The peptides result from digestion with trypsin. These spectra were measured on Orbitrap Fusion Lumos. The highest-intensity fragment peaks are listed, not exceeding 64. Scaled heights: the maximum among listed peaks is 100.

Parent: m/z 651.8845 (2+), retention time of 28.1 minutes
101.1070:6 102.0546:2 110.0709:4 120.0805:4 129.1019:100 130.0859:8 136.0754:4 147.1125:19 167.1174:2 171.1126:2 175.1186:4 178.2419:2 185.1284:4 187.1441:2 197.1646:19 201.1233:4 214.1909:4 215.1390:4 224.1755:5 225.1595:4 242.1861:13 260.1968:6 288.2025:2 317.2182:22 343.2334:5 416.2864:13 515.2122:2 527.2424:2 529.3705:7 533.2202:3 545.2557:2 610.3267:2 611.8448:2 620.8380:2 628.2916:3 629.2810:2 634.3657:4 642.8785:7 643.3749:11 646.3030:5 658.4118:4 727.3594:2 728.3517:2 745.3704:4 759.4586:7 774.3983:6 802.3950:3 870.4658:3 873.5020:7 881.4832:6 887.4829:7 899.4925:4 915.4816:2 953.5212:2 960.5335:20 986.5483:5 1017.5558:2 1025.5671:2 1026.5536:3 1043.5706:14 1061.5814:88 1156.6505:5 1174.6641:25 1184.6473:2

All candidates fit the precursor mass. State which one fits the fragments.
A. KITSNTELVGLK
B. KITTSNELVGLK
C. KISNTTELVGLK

Choose A, KITSNTELVGLK.

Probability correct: 0.99
Matched peaks: a1 (101.1070) | imm. E (102.0546) | y1-H2O (129.1019) | y1-NH3 (130.0859) | y1 (147.1125) | int. GL (171.1126) | int. IT-CO (187.1441) | a2 (214.1909) | int. IT (215.1390) | b2-H2O (224.1755) | b2-NH3 (225.1595) | b2 (242.1861) | y2 (260.1968) | y3 (317.2182) | b3 (343.2334) | y4 (416.2864) | y5 (529.3705) | precursor-H2O^2+ (642.8785) | precursor-NH3^2+ (643.3749) | y6 (658.4118) | y7 (759.4586) | b7 (774.3983) | y8 (873.5020) | b8 (887.4829) | y9 (960.5335) | b9 (986.5483) | b10-H2O (1025.5671) | b10-NH3 (1026.5536) | b10 (1043.5706) | y10 (1061.5814) | b11 (1156.6505) | y11 (1174.6641)